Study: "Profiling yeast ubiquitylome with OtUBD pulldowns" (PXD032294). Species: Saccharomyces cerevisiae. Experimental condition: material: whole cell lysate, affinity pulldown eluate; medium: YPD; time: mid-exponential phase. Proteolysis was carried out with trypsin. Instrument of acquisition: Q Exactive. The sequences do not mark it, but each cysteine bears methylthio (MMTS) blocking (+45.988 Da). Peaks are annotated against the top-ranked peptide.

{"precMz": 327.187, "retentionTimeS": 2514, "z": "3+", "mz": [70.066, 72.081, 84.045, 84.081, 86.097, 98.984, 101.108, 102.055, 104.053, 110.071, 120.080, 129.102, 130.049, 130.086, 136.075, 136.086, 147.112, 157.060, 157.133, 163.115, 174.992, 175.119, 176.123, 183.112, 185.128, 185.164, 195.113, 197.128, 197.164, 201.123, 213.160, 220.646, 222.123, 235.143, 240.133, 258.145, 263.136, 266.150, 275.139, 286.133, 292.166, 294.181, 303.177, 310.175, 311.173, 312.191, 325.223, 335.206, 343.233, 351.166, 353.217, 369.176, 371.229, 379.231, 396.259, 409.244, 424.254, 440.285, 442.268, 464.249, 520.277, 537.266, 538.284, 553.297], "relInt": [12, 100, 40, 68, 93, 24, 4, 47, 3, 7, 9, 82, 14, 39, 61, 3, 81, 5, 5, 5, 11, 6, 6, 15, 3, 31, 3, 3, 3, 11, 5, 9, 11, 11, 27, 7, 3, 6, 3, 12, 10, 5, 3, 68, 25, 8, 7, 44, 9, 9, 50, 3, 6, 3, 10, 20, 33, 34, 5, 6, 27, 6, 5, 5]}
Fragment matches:
- 147.112: y_1
- 310.175: y_2
- 409.244: y_3
- 538.284: y_4
- 258.145: b_2
- 371.229: b_3
- 442.268: b_4
- 129.102: y_1-H2O
- 130.086: y_1-NH3
- 292.166: y_2-H2O
- 520.277: y_4-H2O
- 240.133: b_2-H2O
- 353.217: b_3-H2O
- 424.254: b_4-H2O
- 553.297: b_5-H2O
- 102.055: a_1
- 343.233: a_3
- 157.133: int(LA-CO)
- 185.128: int(LA)
- 235.143: int(VY-CO)
- 263.136: int(VY)
- 72.081: immonium V
- 84.045: immonium E-H2O
- 84.081: immonium K-NH3
- 86.097: immonium L/I
- 101.108: immonium K
- 136.075: immonium Y
Peptide: EKLAEVYK
Est. probability: 0.99
Other candidates: -
Formula: C45H74N10O14
Theoretical neutral mass: 978.5386 Da
Bonds covered: 6 of 7
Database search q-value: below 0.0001
Protein's organism: Saccharomyces cerevisiae
Measured neutral mass: 978.539 Da